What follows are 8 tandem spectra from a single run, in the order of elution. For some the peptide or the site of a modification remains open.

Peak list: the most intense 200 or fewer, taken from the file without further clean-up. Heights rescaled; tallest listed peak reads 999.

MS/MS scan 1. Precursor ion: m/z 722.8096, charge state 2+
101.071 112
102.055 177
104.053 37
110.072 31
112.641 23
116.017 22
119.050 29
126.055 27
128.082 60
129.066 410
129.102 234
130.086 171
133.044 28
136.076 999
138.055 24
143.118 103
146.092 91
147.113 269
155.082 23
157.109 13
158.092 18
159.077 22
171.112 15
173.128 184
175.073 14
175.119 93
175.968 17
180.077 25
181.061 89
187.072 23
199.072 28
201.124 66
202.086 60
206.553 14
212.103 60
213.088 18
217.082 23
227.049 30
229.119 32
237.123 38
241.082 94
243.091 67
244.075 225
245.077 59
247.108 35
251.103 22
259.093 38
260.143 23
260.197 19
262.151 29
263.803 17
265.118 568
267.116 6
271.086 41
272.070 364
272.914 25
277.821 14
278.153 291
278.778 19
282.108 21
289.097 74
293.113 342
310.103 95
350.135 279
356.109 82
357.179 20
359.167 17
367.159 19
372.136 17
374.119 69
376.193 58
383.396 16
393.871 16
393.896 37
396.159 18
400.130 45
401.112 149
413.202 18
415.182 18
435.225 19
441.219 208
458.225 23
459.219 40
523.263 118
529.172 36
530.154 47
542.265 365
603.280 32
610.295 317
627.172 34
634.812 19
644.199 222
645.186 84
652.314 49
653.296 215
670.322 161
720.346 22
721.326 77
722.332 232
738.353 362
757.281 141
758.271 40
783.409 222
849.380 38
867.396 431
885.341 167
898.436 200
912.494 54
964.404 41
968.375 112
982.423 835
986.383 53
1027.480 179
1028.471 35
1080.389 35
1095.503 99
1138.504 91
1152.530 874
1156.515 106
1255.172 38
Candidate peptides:
- QC(+57.02)EEDIQTYMK [secure]
Labelled peaks: [(101.071, "a1"), (102.055, "Imm-E"), (104.053, "Imm-M"), (129.102, "y1-H2O"), (130.086, "y1-NH3"), (133.044, "Imm-C(cam)"), (136.076, "Imm-Y"), (147.113, "y1"), (260.143, "y2-H2O"), (271.086, "b2-H2O"), (272.070, "b2-NH3"), (278.153, "y2"), (289.097, "b2"), (356.109, "internal-EED-H2O"), (357.179, "internal-DIQ"), (374.119, "internal-EED"), (396.159, "internal-TYM"), (400.130, "b3-H2O"), (401.112, "b3-NH3"), (441.219, "y3"), (458.225, "internal-DIQT"), (529.172, "b4-H2O"), (530.154, "b4-NH3"), (542.265, "y4"), (644.199, "b5-H2O"), (645.186, "b5-NH3"), (652.314, "y5-H2O"), (653.296, "y5-NH3"), (670.322, "y5"), (757.281, "b6-H2O"), (758.271, "b6-NH3"), (783.409, "y6"), (885.341, "b7-H2O"), (898.436, "y7"), (986.383, "b8-H2O"), (1027.480, "y8"), (1138.504, "y9-H2O"), (1156.515, "y9")]

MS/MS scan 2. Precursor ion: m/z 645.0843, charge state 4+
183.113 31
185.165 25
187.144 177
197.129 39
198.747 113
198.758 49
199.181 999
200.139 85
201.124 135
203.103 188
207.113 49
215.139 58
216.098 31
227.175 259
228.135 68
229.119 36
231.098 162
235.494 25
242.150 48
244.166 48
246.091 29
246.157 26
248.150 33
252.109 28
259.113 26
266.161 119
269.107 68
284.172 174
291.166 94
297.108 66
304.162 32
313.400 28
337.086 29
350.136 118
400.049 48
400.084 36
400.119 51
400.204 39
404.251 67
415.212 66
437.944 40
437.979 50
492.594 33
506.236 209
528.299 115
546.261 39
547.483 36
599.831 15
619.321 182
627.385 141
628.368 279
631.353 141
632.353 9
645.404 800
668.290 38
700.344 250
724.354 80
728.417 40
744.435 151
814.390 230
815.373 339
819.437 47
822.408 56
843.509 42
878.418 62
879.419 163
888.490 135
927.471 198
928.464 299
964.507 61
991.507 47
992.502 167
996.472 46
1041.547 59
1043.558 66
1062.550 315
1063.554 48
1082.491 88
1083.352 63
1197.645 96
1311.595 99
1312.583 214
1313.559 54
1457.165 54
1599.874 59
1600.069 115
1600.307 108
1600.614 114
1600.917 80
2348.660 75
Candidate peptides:
- LITESSNIHNISNNIINGDIMHK [probable]
Labelled peaks: [(199.181, "a2"), (227.175, "b2"), (266.161, "y2-H2O"), (284.172, "y2"), (415.212, "y3"), (528.299, "y4"), (700.344, "y6"), (814.390, "y7"), (927.471, "y8")]

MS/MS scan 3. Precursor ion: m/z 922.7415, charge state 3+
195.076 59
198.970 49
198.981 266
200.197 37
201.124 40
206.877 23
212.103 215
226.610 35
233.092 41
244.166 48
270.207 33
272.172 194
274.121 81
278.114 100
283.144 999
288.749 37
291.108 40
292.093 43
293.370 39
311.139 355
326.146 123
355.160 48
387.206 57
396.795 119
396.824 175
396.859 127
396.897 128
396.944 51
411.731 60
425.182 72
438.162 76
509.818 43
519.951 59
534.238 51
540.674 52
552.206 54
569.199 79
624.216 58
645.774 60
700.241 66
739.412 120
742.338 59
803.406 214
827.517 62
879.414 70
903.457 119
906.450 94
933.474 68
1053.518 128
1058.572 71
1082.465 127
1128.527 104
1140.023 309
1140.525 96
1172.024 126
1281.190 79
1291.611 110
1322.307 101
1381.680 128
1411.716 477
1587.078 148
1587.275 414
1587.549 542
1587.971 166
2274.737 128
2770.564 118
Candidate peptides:
- FYNPNNEMMYPGEENLM(+15.99)FTRPR [outside chance]
- FYNPNNEMM(+15.99)YPGEENLMFTRPR [outside chance]
- FYNPNNEM(+15.99)MYPGEENLMFTRPR [outside chance]
The doubt is over which residue is modified.
Labelled peaks, taking the likeliest candidate: [(272.172, "y2"), (283.144, "a2"), (311.139, "b2"), (326.146, "internal-NPN"), (425.182, "b3"), (1291.611, "y10-NH3")]

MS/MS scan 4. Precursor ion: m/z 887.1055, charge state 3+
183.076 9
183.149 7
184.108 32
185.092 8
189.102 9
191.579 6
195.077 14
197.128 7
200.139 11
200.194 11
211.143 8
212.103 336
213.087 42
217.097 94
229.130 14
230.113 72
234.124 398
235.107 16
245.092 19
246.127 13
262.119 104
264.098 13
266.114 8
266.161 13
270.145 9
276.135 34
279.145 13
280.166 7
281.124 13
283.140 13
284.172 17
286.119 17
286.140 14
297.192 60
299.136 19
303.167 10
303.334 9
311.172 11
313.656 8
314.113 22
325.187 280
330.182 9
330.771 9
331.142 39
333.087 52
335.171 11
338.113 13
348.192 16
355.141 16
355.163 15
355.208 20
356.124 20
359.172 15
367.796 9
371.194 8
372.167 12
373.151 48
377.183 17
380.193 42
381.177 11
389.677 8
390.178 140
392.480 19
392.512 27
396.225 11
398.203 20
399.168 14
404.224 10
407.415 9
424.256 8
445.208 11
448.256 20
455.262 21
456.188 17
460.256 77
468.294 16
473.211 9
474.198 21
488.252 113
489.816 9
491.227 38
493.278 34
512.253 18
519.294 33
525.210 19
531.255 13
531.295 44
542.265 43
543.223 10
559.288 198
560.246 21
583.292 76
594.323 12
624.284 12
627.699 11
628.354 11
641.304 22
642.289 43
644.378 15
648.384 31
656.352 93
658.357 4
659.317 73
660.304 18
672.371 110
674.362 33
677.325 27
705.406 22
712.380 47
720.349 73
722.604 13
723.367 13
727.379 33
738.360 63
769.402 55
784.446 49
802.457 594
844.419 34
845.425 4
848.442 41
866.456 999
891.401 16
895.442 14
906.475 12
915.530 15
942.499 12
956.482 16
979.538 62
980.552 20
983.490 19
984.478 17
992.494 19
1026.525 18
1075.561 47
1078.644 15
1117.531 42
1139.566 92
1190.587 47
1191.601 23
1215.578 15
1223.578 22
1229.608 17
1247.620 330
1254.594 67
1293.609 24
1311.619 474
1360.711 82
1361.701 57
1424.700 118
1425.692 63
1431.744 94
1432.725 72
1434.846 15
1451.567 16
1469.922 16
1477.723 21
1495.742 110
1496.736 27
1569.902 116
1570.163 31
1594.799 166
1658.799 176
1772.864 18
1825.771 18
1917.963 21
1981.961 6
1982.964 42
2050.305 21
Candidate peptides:
- NFQTSVPNIYAIGDC(+57.02)IPGPM(+15.99)LAHK [secure]
Labelled peaks: [(183.149, "internal-IP-CO"), (184.108, "internal-PN-CO"), (197.128, "internal-VP"), (211.143, "internal-IP"), (212.103, "internal-PN"), (230.113, "internal-QT"), (234.124, "a2"), (235.107, "internal-YA"), (245.092, "b2-NH3"), (262.119, "b2"), (266.161, "y2-H2O"), (276.135, "internal-FQ"), (284.172, "y2"), (286.140, "internal-IGD"), (311.172, "internal-VPN"), (325.187, "internal-PNI"), (333.087, "internal-GDC(+57.02)"), (348.192, "internal-IYA"), (355.208, "y3"), (359.172, "internal-FQT-H2O"), (372.167, "b3-H2O"), (373.151, "b3-NH3"), (377.183, "internal-FQT"), (390.178, "b3"), (398.203, "internal-SVPN"), (399.168, "internal-PGPM(+15.99)"), (424.256, "internal-VPNI"), (468.294, "y4"), (473.211, "b4-H2O"), (474.198, "b4-NH3"), (488.252, "internal-PNIY"), (491.227, "b4"), (512.253, "internal-PGPM(+15.99)L"), (559.288, "internal-PNIYA"), (560.246, "b5-H2O"), (583.292, "internal-PGPM(+15.99)LA"), (648.384, "y6-CH4SO"), (659.317, "b6-H2O"), (660.304, "b6-NH3"), (672.371, "internal-PNIYAI"), (677.325, "b6"), (705.406, "y7-CH4SO"), (712.380, "y6"), (769.402, "y7"), (802.457, "y8-CH4SO"), (866.456, "y8"), (979.538, "y9"), (983.490, "b9-H2O"), (984.478, "b9-NH3"), (1139.566, "y10"), (1190.587, "y22-H2O++"), (1247.620, "y12-CH4SO"), (1254.594, "y11"), (1293.609, "y12-H2O"), (1311.619, "y12"), (1360.711, "y13-CH4SO"), (1424.700, "y13"), (1425.692, "y13 isotope"), (1431.744, "y14-CH4SO"), (1477.723, "y14-H2O"), (1495.742, "y14"), (1496.736, "y14 isotope"), (1594.799, "y15-CH4SO"), (1658.799, "y15"), (1982.964, "y18")]

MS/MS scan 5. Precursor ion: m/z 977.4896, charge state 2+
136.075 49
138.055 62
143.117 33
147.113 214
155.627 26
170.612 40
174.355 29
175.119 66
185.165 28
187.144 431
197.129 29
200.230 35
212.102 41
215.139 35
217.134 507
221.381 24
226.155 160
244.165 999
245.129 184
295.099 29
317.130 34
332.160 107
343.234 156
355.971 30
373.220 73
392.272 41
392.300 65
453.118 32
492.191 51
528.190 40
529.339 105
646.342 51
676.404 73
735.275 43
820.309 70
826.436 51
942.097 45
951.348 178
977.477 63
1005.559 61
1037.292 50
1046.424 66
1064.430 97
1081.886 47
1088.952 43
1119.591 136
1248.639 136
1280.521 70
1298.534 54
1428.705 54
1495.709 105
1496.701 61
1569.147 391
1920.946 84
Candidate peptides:
- TIPFSC(+57.02)ENTDLFSVVPK [secure]
Labelled peaks: [(147.113, "y1"), (187.144, "a2"), (197.129, "b2-H2O"), (215.139, "b2"), (217.134, "internal-PF-CO"), (226.155, "y2-H2O"), (244.165, "y2"), (245.129, "internal-PF"), (332.160, "internal-PFS"), (343.234, "y3"), (492.191, "internal-PFSC(+57.02)"), (529.339, "y5"), (676.404, "y6"), (735.275, "internal-PFSC(+57.02)EN"), (1005.559, "y9"), (1248.639, "y11"), (1495.709, "y13"), (1496.701, "y13 isotope")]

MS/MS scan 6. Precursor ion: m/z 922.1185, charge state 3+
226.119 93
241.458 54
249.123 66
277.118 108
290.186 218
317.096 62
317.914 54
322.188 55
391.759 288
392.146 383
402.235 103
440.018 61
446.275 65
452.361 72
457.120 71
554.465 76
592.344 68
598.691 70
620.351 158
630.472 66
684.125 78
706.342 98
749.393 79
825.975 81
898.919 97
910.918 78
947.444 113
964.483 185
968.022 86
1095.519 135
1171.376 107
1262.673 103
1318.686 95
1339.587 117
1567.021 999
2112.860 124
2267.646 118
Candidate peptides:
- M(+15.99)KQEVLQYLLYDEMNTEGQLFR [probable]
Labelled peaks: [(322.188, "y2"), (620.351, "y5"), (749.393, "y6"), (947.444, "y8-NH3"), (964.483, "y8"), (1095.519, "y9"), (1262.673, "b10"), (1339.587, "y11")]

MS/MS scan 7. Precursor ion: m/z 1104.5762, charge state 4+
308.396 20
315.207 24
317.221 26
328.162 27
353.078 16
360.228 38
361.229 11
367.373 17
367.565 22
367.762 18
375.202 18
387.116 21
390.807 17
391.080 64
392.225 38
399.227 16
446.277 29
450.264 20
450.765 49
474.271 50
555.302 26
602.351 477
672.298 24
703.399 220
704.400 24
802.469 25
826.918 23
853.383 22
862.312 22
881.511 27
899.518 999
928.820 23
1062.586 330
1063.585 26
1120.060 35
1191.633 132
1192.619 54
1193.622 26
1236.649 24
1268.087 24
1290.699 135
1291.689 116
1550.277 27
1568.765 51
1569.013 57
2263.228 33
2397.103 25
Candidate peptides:
- VLFNPTSDQLRFGLQEALSHMIVNNNSVVEYPVTPSTLGK [probable]
Labelled peaks: [(317.221, "y3"), (328.162, "internal-VNN"), (360.228, "b3"), (361.229, "b3 isotope"), (375.202, "internal-LFN"), (399.227, "internal-PSTL"), (446.277, "a4"), (450.264, "y9++"), (474.271, "b4"), (602.351, "y6"), (703.399, "y7"), (704.400, "y7 isotope"), (802.469, "y8"), (881.511, "y9-H2O"), (899.518, "y9"), (1062.586, "y10"), (1063.585, "y10 isotope"), (1191.633, "y11"), (1290.699, "y12")]

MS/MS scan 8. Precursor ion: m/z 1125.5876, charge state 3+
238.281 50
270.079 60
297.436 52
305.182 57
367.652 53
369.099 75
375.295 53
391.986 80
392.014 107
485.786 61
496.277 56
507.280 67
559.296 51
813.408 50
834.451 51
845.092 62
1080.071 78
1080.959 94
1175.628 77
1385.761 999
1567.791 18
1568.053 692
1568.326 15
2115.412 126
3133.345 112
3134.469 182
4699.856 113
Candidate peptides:
- LSESIEALEDLTTTGLTSQPINNLDVLTTASK [uncertain]
Labelled peaks: [(305.182, "y3"), (507.280, "y5"), (834.451, "y8"), (1175.628, "y11"), (1385.761, "y13")]

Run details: Derived from Schistosoma mansoni. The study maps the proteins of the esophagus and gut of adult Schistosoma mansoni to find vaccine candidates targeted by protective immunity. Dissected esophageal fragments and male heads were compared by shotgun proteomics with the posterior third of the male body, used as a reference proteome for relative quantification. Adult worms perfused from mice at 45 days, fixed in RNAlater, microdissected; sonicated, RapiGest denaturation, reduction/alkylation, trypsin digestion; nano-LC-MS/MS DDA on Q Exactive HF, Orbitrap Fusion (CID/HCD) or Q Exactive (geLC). Sample details: material: esophageal fragment; time: adult, 45 days after mouse infection. The digestion used trypsin.